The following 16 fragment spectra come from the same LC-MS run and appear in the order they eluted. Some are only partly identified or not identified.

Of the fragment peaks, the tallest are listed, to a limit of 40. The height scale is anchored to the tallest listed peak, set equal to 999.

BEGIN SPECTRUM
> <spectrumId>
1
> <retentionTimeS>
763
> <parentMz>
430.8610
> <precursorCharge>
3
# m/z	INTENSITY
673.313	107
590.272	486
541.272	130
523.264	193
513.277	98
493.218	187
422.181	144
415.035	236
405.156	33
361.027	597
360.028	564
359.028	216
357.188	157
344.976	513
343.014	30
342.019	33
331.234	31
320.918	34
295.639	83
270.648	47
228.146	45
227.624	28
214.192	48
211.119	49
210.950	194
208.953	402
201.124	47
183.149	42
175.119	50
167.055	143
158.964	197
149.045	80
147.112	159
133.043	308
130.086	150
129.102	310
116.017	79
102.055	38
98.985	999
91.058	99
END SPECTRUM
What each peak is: 175.119 y1 +R; 422.181 y3 +C[Carbamidomethyl]S; 493.218 y4 +A; 590.272 y5 +P; 295.639 y5^2+; 228.146 b2 +AR; 357.188 b3 +E; 227.624 b4^2+ +P; 541.272 b5 +S; 405.156 y3-NH3; 211.119 b2-NH3; 523.264 b5-H2O; 513.277 a5; 102.055 imm(E); 133.043 imm(C(cam))
Match: AREPSC[Carbamidomethyl]PAC[Carbamidomethyl]SR
Posterior probability: 0.99

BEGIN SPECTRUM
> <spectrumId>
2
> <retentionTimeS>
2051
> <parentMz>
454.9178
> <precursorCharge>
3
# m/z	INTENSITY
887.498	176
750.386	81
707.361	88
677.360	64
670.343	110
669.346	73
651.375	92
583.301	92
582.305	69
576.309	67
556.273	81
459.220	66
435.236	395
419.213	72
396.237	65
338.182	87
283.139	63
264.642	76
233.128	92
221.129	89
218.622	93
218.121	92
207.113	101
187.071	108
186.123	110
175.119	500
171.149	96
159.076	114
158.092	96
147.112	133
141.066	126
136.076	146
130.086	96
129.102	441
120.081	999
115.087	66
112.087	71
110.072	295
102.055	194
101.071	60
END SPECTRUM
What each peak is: 147.112 y1 +K; 187.071 b2 +AD; 459.220 b5 +GKS; 556.273 b6 +P; 669.346 b7 +I; 129.102 y1-H2O; 130.086 y1-NH3; 576.309 y4-NH3; 677.360 y5-NH3; 887.498 y7-NH3; 159.076 a2; 101.071 imm(Q); 120.081 imm(F)
Match: ADGKSPITFQK[Carbamyl]K
Posterior probability: 0.40

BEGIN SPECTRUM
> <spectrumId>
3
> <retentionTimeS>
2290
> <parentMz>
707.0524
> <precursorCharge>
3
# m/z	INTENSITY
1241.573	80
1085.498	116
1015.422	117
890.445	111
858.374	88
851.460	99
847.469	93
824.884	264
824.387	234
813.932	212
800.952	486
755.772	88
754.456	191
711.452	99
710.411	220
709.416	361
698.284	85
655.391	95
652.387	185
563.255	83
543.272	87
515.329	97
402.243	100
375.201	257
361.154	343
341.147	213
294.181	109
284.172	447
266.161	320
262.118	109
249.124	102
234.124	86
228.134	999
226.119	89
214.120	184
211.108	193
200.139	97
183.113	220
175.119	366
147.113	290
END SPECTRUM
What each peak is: 147.113 y1 +K; 284.172 y2 +H; 655.391 y5 +SIK[Carbamyl]; 754.456 y6 +V; 652.387 y11^2+; 228.134 b2 +IN; 375.201 b3 +F; 266.161 y2-H2O; 813.932 y14-NH3^2+; 211.108 b2-NH3; 200.139 a2; 341.147 int PQD
Match: INFTPQDKGNHIVSIK[Carbamyl]HK
Posterior probability: 0.35

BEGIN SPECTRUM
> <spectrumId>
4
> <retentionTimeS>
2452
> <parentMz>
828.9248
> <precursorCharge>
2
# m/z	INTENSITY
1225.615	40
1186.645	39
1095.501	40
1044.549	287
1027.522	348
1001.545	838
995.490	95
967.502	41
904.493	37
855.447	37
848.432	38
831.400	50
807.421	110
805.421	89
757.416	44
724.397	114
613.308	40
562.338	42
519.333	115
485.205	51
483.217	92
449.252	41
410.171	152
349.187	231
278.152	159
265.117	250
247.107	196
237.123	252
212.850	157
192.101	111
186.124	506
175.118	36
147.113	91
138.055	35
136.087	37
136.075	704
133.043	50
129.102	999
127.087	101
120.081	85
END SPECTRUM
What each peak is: 147.113 y1 +K; 278.152 y2 +M; 449.252 y3 +K[Carbamyl]; 562.338 y4 +L; 848.432 y7 +NGD; 1044.549 y9 +PV; 265.117 b2 +YT; 485.205 b4 +YG; 613.308 b5 +K; 1095.501 b10; 129.102 y1-H2O; 831.400 y7-NH3; 1027.522 y9-NH3; 247.107 b2-H2O; 410.171 b3-H2O; 237.123 a2; 186.124 int GK; 349.187 int YGK; 483.217 int PVNGD; 136.075 imm(Y)
Match: YTYGKPVNGDLK[Carbamyl]MK
Posterior probability: 0.90

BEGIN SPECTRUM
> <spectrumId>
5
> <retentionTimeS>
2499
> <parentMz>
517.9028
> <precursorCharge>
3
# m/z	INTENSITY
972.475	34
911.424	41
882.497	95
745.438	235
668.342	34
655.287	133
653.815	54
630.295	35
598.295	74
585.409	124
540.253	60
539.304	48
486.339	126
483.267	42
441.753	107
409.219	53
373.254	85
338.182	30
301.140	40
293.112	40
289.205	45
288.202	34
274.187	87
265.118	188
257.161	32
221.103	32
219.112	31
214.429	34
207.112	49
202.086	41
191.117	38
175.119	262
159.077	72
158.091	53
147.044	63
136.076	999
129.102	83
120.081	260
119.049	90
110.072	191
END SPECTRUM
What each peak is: 175.119 y1 +R; 274.187 y2 +V; 539.304 y4 +HQ; 668.342 y5 +E; 911.424 y7 +DQ; 158.091 y1-NH3; 257.161 y2-NH3; 159.077 a2; 191.117 int AF-CO; 219.112 int AF; 110.072 imm(H); 120.081 imm(F); 136.076 imm(Y)
Match: DAFAAYDQEHQVR selected as M+2
Posterior probability: 0.35
Competing matches: DAFAAYDQ[Deamidated]EHQVR selected as M+1 (confidence 0.15)

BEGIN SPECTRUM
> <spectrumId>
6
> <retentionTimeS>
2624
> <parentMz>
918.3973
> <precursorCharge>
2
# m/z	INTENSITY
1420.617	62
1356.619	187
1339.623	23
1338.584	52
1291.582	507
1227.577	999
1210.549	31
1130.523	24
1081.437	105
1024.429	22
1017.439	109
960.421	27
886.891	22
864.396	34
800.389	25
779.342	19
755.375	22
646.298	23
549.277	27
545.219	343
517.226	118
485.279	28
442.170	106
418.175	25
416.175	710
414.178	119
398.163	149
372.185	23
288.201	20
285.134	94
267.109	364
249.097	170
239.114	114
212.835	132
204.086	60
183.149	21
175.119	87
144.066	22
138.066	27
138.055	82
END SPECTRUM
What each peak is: 175.119 y1 +R; 288.201 y2 +L; 549.277 y4 +NM[Oxidation]; 864.396 y7 +GEQ[Deamidated]; 1024.429 y8 +C[Carbamidomethyl]; 1081.437 y9 +G; 1291.582 y11 +PI; 646.298 y11^2+; 1420.617 y12 +E; 779.342 y13^2+ +H; 416.175 b3 +MFH; 545.219 b4 +E; 800.389 y7-CH4SO; 960.421 y8-CH4SO; 1017.439 y9-CH4SO; 1130.523 y10-CH4SO; 1227.577 y11-CH4SO; 1356.619 y12-CH4SO; 398.163 b3-H2O; 517.226 a4; 239.114 int HE-CO; 249.097 int HE-H2O; 267.109 int HE; 285.134 int FH; 414.178 int FHE
Match: MFHEPIGC[Carbamidomethyl]GEQ[Deamidated]NM[Oxidation]LR
Posterior probability: 0.70
Competing matches: MFHEPIGC[Carbamidomethyl]GEQN[Deamidated]M[Oxidation]LR (confidence 0.15); MFHEPIGC[Carbamidomethyl]GEQ[Deamidated]NM[Oxidation]IR (confidence 0.15)

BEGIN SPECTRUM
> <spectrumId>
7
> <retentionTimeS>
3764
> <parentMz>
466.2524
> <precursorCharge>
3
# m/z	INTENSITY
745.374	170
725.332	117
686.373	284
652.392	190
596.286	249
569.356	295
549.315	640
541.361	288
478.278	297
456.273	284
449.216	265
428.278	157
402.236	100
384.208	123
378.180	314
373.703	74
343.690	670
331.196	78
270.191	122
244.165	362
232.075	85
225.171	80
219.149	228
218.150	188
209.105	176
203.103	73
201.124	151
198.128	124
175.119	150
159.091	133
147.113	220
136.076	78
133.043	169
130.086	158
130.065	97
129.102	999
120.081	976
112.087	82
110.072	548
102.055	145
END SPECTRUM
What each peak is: 147.113 y1 +K; 218.150 y2 +A; 378.180 y3 +C[Carbamidomethyl]; 449.216 y4 +A; 596.286 y5 +F; 725.332 y6 +E; 270.191 b2 +RI; 456.273 b3 +W; 569.356 b4 +L; 129.102 y1-H2O; 130.086 y1-NH3; 201.124 y2-NH3; 652.392 b5-H2O; 428.278 a3; 541.361 a4; 102.055 imm(E); 112.087 imm(R-NH3); 120.081 imm(F); 133.043 imm(C(cam)); 159.091 imm(W)
Match: RIWLTEFAC[Carbamidomethyl]AK selected as M+2
Posterior probability: 0.90

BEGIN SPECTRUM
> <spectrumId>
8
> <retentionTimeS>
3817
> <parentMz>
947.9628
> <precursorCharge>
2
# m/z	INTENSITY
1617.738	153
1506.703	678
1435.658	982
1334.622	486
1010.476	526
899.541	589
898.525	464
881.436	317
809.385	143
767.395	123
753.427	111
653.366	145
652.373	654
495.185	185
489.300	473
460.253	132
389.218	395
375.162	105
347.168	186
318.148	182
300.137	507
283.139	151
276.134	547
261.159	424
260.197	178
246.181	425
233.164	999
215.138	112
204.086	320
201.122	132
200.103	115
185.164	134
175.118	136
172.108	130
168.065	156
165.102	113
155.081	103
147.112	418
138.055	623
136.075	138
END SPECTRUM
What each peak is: 147.112 y1 +K; 246.181 y2 +V; 489.300 y5 +GSV; 652.373 y6 +Y; 767.395 y7 +D; 881.436 y8 +N; 1010.476 y9 +E; 1334.622 y13; 1435.658 y14 +T; 1506.703 y15 +A; 261.159 b2 +IF; 389.218 b3 +Q; 460.253 b4 +A; 1617.738 y16-NH3; 233.164 a2; 172.108 int QA-CO; 200.103 int QA; 276.134 int FQ; 347.168 int FQA; 136.075 imm(Y)
Match: IFQATD[Dehydrated]GGIENDYGSVVK
Posterior probability: 0.80

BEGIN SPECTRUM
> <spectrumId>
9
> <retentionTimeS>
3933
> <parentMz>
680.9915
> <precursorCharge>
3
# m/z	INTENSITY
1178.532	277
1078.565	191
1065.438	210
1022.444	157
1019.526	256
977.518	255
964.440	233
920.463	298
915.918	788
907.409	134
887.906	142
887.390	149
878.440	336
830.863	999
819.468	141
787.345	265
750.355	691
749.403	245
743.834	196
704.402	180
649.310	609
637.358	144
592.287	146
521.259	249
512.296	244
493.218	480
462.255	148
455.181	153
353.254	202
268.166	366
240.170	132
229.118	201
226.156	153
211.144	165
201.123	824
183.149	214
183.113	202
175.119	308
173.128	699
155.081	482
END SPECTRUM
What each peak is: 175.119 y1 +R; 493.218 y4 +GTC[Carbamidomethyl]; 592.287 y5 +V; 649.310 y6 +G; 750.355 y7 +T; 920.463 y9 +GI; 1019.526 y10 +V; 743.834 y15^2+; 787.345 y16^2+ +S; 830.863 y17^2+ +S; 915.918 y19^2+ +GI; 964.440 y20^2+ +P; 211.144 b2 +LP; 268.166 b3 +G; 907.409 b10; 1022.444 b11 +D; 1178.532 b13 +VG; 183.149 a2; 240.170 a3; 155.081 int PG; 173.128 int IS-CO; 183.113 int IS-H2O; 201.123 int IS
Match: LPGISSGSADDVGITGVGTC[Carbamidomethyl]R plus a sodium ion in place of a proton (+21.982 Da), site not determined
Posterior probability: 0.90

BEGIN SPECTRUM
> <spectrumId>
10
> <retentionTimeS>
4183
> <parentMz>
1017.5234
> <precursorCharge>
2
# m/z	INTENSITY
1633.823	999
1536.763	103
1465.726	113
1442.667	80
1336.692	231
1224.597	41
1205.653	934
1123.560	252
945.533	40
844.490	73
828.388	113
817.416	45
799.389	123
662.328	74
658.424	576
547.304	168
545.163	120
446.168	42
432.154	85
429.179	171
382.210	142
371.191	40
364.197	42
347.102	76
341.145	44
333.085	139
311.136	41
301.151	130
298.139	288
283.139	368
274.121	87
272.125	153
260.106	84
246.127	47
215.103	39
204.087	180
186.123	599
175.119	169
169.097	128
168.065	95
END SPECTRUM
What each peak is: 175.119 y1 +R; 658.424 y6; 844.490 y8 +AD; 945.533 y9 +T; 1205.653 y11 +PY; 1336.692 y12 +M; 1465.726 y13 +E; 1536.763 y14 +A; 1633.823 y15 +P; 817.416 y15^2+; 215.103 b2 +VD; 272.125 b3 +G; 828.388 b8; 382.210 b4-H2O; 169.097 int PA; 186.123 int GK; 298.139 int PAE; 301.151 int DGK; 429.179 int PAEM
Match: VDGKPAEMPYTADGLSILR selected as M+1
Posterior probability: 0.99

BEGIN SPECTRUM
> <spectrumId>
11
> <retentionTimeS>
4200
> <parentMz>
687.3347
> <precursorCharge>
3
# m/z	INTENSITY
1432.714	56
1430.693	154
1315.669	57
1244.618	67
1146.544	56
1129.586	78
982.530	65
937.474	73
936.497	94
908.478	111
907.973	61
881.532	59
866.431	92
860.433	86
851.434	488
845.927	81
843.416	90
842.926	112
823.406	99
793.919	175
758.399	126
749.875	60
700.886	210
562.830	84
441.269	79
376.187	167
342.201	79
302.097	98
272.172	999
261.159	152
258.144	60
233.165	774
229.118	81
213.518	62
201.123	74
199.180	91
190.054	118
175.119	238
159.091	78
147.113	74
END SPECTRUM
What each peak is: 175.119 y1 +R; 272.172 y2 +P; 866.431 y7; 749.875 y12^2+; 261.159 b2 +FL; 376.187 b3 +D; 881.532 y8-H3PO4; 441.269 y8-H3PO4^2+; 562.830 y10-H3PO4^2+; 700.886 y12-H3PO4^2+; 758.399 y13-H3PO4^2+; 793.919 y14-H3PO4^2+; 851.434 y15-H3PO4^2+; 907.973 y16-H3PO4^2+; 845.927 b15-H3PO4^2+; 233.165 a2; 201.123 int IS; 229.118 int LD; 258.144 int EK; 302.097 int DAD; 908.478 y16-H3PO4^2+ isotope
Match: FLDADFEKDISGRIT[Phospho]PR
Posterior probability: 0.70
Competing matches: FLDADFEKDIS[Phospho]GRITPR (confidence 0.25)

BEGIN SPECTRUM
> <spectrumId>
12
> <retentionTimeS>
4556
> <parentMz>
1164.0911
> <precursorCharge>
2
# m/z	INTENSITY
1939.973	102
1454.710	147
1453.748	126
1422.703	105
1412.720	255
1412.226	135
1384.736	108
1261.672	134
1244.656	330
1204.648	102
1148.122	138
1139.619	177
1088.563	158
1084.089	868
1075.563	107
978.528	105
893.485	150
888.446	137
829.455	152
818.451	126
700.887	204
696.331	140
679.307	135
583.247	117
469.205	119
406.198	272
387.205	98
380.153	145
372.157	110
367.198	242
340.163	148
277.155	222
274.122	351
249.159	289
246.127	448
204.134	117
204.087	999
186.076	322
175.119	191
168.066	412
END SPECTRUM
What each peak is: 204.134 y2 +GK; 367.198 y3 +Y; 888.446 y8; 1088.563 y10 +TV; 1244.656 y12 +GV; 1939.973 y18; 274.122 b2 +C[Carbamidomethyl]I; 387.205 b3 +L; 246.127 a2; 340.163 int PNQ; 469.205 int PNQE; 583.247 int PNQEN; 696.331 int PNQENI
Match: C[Carbamidomethyl]ILPNQENIGVTVSATYVYGK selected as M+1
Posterior probability: 0.90

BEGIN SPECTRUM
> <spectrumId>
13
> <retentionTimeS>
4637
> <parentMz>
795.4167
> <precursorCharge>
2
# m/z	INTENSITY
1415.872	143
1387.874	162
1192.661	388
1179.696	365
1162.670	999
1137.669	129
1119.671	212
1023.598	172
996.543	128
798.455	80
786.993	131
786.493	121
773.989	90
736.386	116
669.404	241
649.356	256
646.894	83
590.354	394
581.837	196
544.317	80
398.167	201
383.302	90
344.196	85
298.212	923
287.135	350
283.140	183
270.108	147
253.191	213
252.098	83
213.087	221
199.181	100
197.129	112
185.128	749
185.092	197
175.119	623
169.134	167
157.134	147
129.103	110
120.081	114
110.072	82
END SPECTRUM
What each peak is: 649.356 y5; 736.386 y6 +S; 996.543 y8 +FL; 1192.661 y10 +PV; 213.087 b2 +DP; 270.108 b3 +G; 398.167 b4 +Q; 129.103 y1-H2O; 252.098 b3-H2O; 185.092 a2; 120.081 imm(F)
Match: DPGQPVFLSPYIEK
Posterior probability: 0.90

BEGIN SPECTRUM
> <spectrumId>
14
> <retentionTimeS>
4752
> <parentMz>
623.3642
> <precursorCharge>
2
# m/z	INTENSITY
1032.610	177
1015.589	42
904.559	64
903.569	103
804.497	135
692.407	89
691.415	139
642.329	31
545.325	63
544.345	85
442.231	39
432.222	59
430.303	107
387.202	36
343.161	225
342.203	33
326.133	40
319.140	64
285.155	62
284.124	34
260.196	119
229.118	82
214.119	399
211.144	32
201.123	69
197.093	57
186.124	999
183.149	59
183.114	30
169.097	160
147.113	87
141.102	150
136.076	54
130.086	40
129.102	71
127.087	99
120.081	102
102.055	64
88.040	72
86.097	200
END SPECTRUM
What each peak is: 147.113 y1 +K; 260.196 y2 +L; 430.303 y4 +GI; 544.345 y5 +N; 691.415 y6 +F; 804.497 y7 +L; 903.569 y8 +V; 1032.610 y9 +E; 214.119 b2 +NV; 343.161 b3 +E; 442.231 b4 +V; 129.102 y1-H2O; 130.086 y1-NH3; 1015.589 y9-NH3; 197.093 b2-NH3; 326.133 b3-NH3; 186.124 a2; 201.123 int VE-CO; 229.118 int VE; 285.155 int NGI; 319.140 int FNG; 342.203 int EVL; 432.222 int LFNG; 86.097 imm(L/I); 102.055 imm(E); 120.081 imm(F)
Match: NVEVLFNGILK
Posterior probability: 0.75

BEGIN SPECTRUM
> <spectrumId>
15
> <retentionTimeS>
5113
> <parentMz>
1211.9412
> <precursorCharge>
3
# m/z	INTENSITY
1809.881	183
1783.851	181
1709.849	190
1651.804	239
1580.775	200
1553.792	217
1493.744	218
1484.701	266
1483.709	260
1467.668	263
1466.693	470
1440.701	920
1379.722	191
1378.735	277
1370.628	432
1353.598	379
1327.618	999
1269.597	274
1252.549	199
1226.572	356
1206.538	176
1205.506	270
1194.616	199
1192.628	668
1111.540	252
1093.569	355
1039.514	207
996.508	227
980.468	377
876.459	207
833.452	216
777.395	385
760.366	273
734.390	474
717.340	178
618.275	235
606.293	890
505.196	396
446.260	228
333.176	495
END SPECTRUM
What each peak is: none
Match: no confident match

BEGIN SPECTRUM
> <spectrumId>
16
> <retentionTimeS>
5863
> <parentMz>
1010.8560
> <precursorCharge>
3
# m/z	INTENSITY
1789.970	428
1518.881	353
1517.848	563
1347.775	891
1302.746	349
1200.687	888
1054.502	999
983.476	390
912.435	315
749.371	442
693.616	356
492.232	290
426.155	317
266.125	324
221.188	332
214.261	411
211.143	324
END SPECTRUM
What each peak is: 1200.687 y10; 1347.775 y11 +F; 1517.848 y13 +GL; 266.125 b3 +GHA; 426.155 b4 +C[Carbamidomethyl]; 749.371 b7 +PIL; 912.435 b8 +Y; 983.476 b9 +A; 492.232 b9^2+; 1054.502 b10 +A; 211.143 int PI
Match: GHAC[Carbamidomethyl]PILYAAWAEAGLFSVEELLNLRK selected as M+2
Posterior probability: 0.90

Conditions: The analysed material came from Dreissena polymorpha. Protease: trypsin. Instrument of acquisition: Q Exactive HF.